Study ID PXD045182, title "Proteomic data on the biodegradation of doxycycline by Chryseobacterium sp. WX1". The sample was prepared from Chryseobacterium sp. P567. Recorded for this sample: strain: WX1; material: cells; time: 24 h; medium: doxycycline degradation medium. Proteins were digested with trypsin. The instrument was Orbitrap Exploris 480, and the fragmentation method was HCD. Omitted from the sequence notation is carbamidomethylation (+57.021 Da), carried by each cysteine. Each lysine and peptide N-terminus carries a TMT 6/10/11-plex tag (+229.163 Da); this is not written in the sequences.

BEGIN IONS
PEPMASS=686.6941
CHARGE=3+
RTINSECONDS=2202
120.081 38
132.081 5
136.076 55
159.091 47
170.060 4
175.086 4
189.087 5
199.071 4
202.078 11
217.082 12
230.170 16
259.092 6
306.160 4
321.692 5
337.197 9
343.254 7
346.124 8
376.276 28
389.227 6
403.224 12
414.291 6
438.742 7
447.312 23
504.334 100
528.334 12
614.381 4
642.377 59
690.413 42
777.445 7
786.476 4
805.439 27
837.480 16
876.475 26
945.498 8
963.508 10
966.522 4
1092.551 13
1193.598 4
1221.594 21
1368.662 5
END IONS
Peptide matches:
* LANNYASEEFWGAK (prob. 0.99)
Mods: only the fixed ones; Molecular formula: C89[13C]8H142N20[15N]2O27; Intensity explained: 91%; Backbone bonds with an ion: 13 of 13; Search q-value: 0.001; From protein: Tetratricopeptide repeat protein (EU348_00025, A0A411DH07); Protein positions: 926-939; Stretches of unproven order: none
Peak annotations:
- 120.081: imm F
- 136.076: imm Y
- 159.091: imm W
- 189.087: int. SE-CO
- 199.071: int. SE-H2O
- 217.082: int. SE
- 230.170: intact tag
- 259.092: int. EE
- 337.197: y4-NH3²⁺
- 343.254: b1
- 346.124: int. SEE
- 376.276: y1
- 414.291: b2
- 447.312: y2
- 504.334: y3
- 528.334: b3
- 614.381: a4
- 642.377: b4
- 690.413: y4
- 777.445: a5
- 805.439: b5
- 837.480: y5
- 876.475: b6
- 945.498: b7-H2O
- 963.508: b7
- 966.522: y6
- 1092.551: b8
- 1193.598: a9
- 1221.594: b9
- 1368.662: b10